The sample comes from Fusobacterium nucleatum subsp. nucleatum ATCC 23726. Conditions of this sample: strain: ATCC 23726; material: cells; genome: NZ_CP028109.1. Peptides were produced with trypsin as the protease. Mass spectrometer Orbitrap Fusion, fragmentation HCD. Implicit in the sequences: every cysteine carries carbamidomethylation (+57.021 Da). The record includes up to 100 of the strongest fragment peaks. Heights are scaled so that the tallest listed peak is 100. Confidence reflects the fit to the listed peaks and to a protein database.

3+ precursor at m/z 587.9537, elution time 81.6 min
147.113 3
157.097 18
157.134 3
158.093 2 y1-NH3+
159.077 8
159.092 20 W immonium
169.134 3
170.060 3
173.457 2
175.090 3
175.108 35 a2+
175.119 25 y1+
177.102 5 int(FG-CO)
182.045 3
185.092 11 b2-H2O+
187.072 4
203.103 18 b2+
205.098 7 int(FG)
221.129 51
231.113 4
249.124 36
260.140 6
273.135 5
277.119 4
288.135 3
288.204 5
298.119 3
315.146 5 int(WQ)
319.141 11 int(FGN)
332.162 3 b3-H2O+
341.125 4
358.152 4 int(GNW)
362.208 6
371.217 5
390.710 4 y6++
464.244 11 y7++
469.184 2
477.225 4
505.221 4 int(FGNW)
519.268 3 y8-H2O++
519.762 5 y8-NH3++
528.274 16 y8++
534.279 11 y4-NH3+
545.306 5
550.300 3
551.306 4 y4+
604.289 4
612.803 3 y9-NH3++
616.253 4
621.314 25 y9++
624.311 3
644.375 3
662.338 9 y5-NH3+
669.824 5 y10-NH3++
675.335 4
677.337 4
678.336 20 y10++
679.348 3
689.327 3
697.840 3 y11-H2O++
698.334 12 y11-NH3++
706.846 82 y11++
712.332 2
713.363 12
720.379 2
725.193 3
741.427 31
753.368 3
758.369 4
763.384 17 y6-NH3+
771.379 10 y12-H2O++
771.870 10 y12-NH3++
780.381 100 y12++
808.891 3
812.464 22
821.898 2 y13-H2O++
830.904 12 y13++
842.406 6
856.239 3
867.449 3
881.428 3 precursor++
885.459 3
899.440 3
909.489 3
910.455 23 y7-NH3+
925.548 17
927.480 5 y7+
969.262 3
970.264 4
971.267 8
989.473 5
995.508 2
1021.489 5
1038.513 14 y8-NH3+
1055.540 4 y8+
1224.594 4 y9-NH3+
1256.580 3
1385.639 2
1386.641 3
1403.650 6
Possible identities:
1. TTFGNWQFTQGYRR: secure, 99%
Elemental formula: C80H112N24O22
Precursor error: +0.5 ppm
Matched intensity: 60%
Bonds covered: 10 of 13
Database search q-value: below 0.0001
Protein match: TonB-dependent receptor plug domain protein (HMPREF0397_0113, D5RA78)
Organism: Fusobacterium nucleatum
Precursor neutral mass: 1760.839 Da
Probably mixed in: TFIAPVQELR, 2+, precursor 587.33. Ions: b2+ 249.124, y2+ 288.204, b3+ 362.208, y4+ 545.306, y5+ 644.375, y6+ 741.427, y7+ 812.464, y8+ 925.548